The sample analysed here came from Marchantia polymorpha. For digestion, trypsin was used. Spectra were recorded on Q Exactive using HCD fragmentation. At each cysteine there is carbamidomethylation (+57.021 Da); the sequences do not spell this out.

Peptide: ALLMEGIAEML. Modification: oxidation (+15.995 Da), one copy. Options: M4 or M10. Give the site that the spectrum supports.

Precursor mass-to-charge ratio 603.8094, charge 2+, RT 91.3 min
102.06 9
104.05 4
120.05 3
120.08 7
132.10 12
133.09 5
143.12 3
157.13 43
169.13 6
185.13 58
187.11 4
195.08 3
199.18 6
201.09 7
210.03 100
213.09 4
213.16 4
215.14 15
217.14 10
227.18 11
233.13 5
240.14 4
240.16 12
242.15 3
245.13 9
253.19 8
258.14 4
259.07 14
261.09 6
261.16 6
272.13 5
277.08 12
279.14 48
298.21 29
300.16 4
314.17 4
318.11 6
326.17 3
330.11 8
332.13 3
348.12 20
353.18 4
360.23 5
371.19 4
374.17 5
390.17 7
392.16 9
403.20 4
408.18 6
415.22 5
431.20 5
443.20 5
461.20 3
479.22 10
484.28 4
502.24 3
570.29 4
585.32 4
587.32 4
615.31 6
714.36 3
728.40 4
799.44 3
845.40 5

M10, not M4, is consistent with y2 at 279.14, y3 at 408.18 and y4 at 479.22. The modification lies on M10, hence ALLMEGIAEM(ox)L.

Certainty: 0.99
Matched peaks: imm E = 102.06, imm M = 104.05, y1 = 132.10, a2 = 157.13, b2 = 185.13, y2-64 = 215.14, int(GIA) = 242.15, y2 = 279.14, b3 = 298.21, int(EGI) = 300.16, int(IAE) = 314.17, int(MEG) = 318.11, int(AEM(ox)-18) = 330.11, int(AEM(ox)) = 348.12, int(EGIA) = 371.19, int(LME) = 374.17, y3-18 = 390.17, y3 = 408.18, y4-64 = 415.22, int(LMEG) = 431.20, y4-18 = 461.20, y4 = 479.22, y6-64 = 585.32, a6 = 587.32, b6 = 615.31, y7-64 = 714.36, b7 = 728.40, b8 = 799.44